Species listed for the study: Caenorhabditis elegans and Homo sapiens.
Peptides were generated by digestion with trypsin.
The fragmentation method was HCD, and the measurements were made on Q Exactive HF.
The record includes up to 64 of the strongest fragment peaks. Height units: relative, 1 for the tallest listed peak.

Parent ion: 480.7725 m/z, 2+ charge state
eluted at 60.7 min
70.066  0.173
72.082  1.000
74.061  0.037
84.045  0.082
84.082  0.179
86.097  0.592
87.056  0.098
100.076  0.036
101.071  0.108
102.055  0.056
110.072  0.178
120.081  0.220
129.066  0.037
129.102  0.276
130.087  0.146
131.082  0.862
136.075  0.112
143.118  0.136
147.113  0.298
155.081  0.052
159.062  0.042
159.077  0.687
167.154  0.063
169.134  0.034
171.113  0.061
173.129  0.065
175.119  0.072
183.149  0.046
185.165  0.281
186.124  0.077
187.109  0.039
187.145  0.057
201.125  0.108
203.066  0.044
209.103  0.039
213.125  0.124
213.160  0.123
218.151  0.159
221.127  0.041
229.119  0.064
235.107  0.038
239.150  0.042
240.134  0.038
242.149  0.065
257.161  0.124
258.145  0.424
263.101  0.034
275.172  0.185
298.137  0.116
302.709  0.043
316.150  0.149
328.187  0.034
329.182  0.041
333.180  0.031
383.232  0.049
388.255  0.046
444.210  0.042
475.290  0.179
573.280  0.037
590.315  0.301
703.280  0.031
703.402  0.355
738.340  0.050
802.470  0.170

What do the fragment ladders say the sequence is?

The precursor's neutral mass is 959.530 Da, given m/z 480.7725 and charge 2+.

With water plus a proton (19.018) as the starting point, the y ladder from the C-terminus reads:
y1 147.113: +128.095 = K
y2 275.172: +128.059 = Q
y3 388.255: +113.083 = L/I
y4 475.290: +87.035 = S
y5 590.315: +115.025 = D
y6 703.402: +113.087 = L/I
y7 802.470: +99.068 = V
Interval from the last y ion to the full peptide (MH+): 158.07 = possibly A + S, or G + T (order not shown)

Take a proton (1.007) as the start and read the b series from the N-terminus:
b2 159.077: +158.070 = possibly A + S, or G + T (order not shown)
b3 258.145: +99.068 = V

That gives [158.070]VLDSLQK; these steps do not settle the rest. Read L as L or I.

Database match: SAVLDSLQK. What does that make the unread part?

SA weighs 158.069, for the gap of 158.070.
Peptide mass: 959.529 Da (calculated).

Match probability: 0.99
Matched peaks: 72.082 (immonium V) | 84.045 (immonium Q-NH3) | 84.082 (immonium K-NH3) | 86.097 (immonium L/I) | 101.071 (immonium Q) | 129.102 (y_1-H2O+) | 130.087 (y_1-NH3+) | 131.082 (a_2+) | 143.118 (internal AV-CO) | 147.113 (y_1+) | 159.077 (b_2+) | 171.113 (internal AV) | 173.129 (internal SL-CO) | 185.165 (internal VL-CO) | 201.125 (internal SL) | 203.066 (internal DS) | 213.160 (internal VL) | 229.119 (internal LD) | 240.134 (b_3-H2O+) | 242.149 (internal LQ) | 257.161 (y_2-H2O+) | 258.145 (b_3+) | 275.172 (y_2+) | 316.150 (internal LDS) | 328.187 (internal VLD) | 329.182 (internal SLQ) | 388.255 (y_3+) | 444.210 (internal DSLQ) | 475.290 (y_4+) | 590.315 (y_5+) | 703.402 (y_6+) | 802.470 (y_7+)